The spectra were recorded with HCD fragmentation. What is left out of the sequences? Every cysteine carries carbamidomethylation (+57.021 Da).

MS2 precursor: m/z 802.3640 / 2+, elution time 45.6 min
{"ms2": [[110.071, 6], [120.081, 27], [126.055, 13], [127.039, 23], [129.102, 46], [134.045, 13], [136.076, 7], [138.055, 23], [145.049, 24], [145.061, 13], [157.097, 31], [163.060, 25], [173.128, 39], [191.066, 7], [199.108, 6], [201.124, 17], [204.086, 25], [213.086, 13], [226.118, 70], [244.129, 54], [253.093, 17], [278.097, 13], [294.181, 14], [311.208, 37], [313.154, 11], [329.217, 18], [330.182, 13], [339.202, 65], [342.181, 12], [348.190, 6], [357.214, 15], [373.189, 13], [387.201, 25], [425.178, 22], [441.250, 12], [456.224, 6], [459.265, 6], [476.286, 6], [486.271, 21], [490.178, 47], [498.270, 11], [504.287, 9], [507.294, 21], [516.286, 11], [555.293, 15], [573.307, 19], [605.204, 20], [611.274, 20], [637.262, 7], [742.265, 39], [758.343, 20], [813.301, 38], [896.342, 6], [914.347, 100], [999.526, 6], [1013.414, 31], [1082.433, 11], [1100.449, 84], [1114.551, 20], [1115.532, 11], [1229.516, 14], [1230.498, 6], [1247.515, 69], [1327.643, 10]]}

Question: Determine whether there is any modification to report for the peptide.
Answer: No.

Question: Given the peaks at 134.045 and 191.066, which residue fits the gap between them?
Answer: It works out to 57.021, which fits glycine (G) (residue mass 57.021).

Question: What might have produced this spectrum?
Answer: GVSIFSVTAHDPDSGD
Posterior probability: 99%

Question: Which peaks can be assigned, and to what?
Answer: y1 +D at 134.05; y2 +G at 191.07; y3 +S at 278.10; y5 +PD at 490.18; y6 +D at 605.20; y7 +H at 742.27; y8 +A at 813.30; y9 +T at 914.35; y10 +V at 1013.41; y11 +S at 1100.45; y12 +F at 1247.52; b2 +GV at 157.10; b3 +S at 244.13; b4 +I at 357.21; b10 at 999.53; b11 +D at 1114.55; y9-H2O at 896.34; y11-H2O at 1082.43; y12-H2O at 1229.52; b3-H2O at 226.12; b4-H2O at 339.20; b5-H2O at 486.27; b6-H2O at 573.31; a2 at 129.10; a4 at 329.22; SG internal at 145.06; SI-CO internal at 173.13; SI internal at 201.12; DP internal at 213.09; HD internal at 253.09; SIF-H2O internal at 330.18; SIF internal at 348.19; TAHD internal at 425.18; imm H at 110.07; imm F at 120.08

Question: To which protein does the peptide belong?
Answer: Protocadherin gamma-A5 (PCDHGA5, Q9Y5G8), residues 468 to 483.

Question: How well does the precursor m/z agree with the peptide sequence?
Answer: The calculated m/z is 802.3654, so the error is -1.7 ppm.

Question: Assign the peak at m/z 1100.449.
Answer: m/z 1100.449 is y11: the last 11 residues (SVTAHDPDSGD), charge 1+.

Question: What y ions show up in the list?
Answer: y1, y2, y3, y5, y6, y7, y8, y9, y10, y11 and y12.